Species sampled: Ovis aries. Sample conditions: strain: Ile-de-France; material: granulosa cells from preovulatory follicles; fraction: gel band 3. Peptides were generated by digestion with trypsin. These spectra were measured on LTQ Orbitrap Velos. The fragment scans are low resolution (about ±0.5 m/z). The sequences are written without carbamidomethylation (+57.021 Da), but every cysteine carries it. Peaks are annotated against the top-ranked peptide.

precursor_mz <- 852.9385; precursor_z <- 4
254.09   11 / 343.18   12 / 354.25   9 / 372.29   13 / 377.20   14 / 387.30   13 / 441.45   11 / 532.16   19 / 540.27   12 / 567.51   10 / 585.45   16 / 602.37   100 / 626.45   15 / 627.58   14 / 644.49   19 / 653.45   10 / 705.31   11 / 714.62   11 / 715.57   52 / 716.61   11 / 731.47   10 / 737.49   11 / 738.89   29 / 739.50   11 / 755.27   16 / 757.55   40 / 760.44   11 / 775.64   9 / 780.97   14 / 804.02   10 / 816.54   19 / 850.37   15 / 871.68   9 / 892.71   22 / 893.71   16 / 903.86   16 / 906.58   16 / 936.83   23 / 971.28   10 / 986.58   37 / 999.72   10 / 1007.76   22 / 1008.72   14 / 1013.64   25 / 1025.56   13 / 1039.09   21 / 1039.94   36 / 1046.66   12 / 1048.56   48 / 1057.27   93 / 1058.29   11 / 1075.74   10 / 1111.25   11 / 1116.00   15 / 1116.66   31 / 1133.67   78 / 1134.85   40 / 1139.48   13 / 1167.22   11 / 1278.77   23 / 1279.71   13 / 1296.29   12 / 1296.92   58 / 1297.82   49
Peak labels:
- y(5)-NH3, 585.45
- y(5), 602.37
- b(6)-H2O, 626.45
- b(6), 644.49
- y(6), 715.57
- y(6) isotope, 716.61
- b(7)-H2O, 739.50
- b(7), 757.55
- y(7), 816.54
- b(8), 871.68
- y(17)++, 936.83
- y(18)-H2O++, 971.28
- b(9), 986.58
- y(20)++, 1057.27
- y(10), 1075.74
- b(10)-NH3, 1116.66
- b(10), 1133.67
- b(10) isotope, 1134.85
- b(11)-H2O, 1278.77
- b(11) or b(24)++, 1296.92
Call: ATVVCLINDFYPGSVNVVWKADGSTINQNVK [very strong, 99%]
Calculated mass: 3407.7184 Da
Mass error: +1.9 ppm
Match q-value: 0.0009
Species: Ovis aries
Residues the ladder does not order: A1-L6, P12-S14, V15-A21, D22-S24, N27-K31